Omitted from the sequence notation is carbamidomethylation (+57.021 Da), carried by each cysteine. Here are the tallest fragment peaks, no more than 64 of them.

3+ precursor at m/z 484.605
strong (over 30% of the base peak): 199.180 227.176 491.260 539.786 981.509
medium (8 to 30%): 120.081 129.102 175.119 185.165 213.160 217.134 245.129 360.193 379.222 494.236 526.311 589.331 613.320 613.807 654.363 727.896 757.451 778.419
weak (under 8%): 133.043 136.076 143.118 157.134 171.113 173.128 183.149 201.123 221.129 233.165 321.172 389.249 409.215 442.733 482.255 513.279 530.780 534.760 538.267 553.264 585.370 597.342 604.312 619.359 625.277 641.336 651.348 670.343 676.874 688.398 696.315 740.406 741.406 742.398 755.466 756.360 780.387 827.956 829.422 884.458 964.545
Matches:
1. LLFPPKDDHTLR	secure
Modifications: none; Matched intensity: 60%; Bond coverage: 9 of 11; Protein's organism: Mus musculus; Neutral mass: 1450.793 Da; Residues the ladder does not order: T10-L11
Peak annotations:
  120.081 Imm-F
  175.119 y1
  199.180 a2
  217.134 int. FP-CO
  227.176 b2
  245.129 int. FP
  321.172 y5 2+
  360.193 y9 3+
  389.249 y3
  409.215 y10 3+
  442.733 y7 2+
  482.255 y8-H2O 2+
  491.260 y8 2+
  526.311 y4
  530.780 y9-H2O 2+
  539.786 y9 2+
  553.264 int. PPKDD
  604.312 y10-H2O 2+
  613.320 y10 2+
  641.336 y5
  756.360 y6
  884.458 y7
  981.509 y8

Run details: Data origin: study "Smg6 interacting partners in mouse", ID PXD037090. The origin of the sample is Mus musculus. Experimental condition: material: chromatoid body from testis; genotype: control (Smg6 floxed, Ngn3-Cre negative); extract: DDX4 immunoprecipitation (chromatoid body isolation). The peptides result from digestion with trypsin. MS instrument: LTQ Orbitrap Elite | fragmentation: HCD.